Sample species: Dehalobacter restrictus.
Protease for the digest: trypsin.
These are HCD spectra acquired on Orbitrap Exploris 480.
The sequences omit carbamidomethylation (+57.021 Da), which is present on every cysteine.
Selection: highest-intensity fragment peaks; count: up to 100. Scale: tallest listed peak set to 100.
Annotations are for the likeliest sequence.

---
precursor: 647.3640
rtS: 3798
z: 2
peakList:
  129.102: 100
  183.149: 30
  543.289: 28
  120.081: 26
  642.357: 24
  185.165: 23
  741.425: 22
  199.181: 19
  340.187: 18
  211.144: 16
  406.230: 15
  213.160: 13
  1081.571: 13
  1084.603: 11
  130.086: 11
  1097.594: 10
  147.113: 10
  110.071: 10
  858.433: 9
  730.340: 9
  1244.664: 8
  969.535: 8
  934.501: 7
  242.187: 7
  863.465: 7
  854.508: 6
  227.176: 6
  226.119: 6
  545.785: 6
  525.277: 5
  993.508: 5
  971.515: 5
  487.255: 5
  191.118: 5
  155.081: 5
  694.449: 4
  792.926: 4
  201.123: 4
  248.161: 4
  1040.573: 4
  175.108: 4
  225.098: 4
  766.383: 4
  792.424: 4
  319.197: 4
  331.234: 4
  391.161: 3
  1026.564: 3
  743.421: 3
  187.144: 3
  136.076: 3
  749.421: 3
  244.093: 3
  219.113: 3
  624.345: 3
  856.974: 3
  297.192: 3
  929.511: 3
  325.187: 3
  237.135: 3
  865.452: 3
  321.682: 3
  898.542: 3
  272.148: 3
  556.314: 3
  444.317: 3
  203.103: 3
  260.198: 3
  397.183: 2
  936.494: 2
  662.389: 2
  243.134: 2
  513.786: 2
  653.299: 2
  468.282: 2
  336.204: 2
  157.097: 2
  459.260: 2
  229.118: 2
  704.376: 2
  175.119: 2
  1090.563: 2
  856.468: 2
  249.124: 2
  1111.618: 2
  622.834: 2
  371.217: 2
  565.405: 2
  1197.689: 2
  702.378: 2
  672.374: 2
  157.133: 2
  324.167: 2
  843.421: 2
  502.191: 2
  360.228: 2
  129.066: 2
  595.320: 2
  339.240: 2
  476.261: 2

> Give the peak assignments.
129.10 is y1-H2O+, 120.08 is imm F, 185.17 is a2+, 213.16 is b2+, 1081.57 is y10+, 130.09 is y1-NH3+, 147.11 is y1+, 934.50 is y9+, 242.19 is y2-H2O+, 863.47 is y8+, 331.23 is y3+, 749.42 is y7+, 444.32 is y4+, 260.20 is y2+, 662.39 is y6+, 360.23 is b3+

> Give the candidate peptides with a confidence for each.
1) IVFANSSMIALK (99%)

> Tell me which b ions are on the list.
b2 and b3.

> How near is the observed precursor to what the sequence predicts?
The calculated m/z is 647.3654, so the error is -2.2 ppm.

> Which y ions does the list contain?
y1, y2, y3, y4, y6, y7, y8, y9 and y10.

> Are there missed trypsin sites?
None.